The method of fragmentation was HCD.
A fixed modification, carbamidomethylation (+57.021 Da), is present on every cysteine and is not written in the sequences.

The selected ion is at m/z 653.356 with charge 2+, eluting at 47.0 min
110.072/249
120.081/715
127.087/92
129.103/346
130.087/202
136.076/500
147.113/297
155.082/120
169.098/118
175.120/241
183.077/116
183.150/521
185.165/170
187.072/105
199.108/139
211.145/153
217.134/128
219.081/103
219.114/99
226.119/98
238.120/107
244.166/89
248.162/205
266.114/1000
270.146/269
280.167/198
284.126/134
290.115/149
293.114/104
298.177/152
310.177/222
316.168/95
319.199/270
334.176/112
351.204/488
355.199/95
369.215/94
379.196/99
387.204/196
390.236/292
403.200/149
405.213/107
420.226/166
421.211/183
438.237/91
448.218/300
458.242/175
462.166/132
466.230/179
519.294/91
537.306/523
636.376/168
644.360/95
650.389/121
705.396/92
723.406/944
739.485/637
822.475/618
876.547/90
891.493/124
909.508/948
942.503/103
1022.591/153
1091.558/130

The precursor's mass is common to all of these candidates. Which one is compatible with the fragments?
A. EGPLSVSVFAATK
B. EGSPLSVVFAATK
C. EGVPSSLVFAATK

A. Matched b and y ions stand at 12 for A, 8 for B and 7 for C.

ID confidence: confident
Annotation:
- 120.081: imm. F
- 127.087: int. GP-28
- 129.103: y1-18
- 130.087: y1-17
- 147.113: y1
- 155.082: int. GP
- 183.150: int. PL-28
- 187.072: b2
- 211.145: int. PL
- 219.114: int. FA
- 248.162: y2
- 266.114: b3-18
- 280.167: int. PLS-18
- 284.126: b3
- 298.177: int. PLS
- 310.177: y6-17^2
- 316.168: int. SVF-18
- 319.199: y3
- 334.176: int. SVF
- 355.199: int. GPLS
- 379.196: b4-18
- 390.236: y4
- 405.213: int. SVFA
- 466.230: b5-18
- 519.294: y5-18
- 537.306: y5
- 636.376: y6
- 644.360: p-18^2
- 705.396: y7-18
- 723.406: y7
- 822.475: y8
- 891.493: y9-18
- 909.508: y9
- 1022.591: y10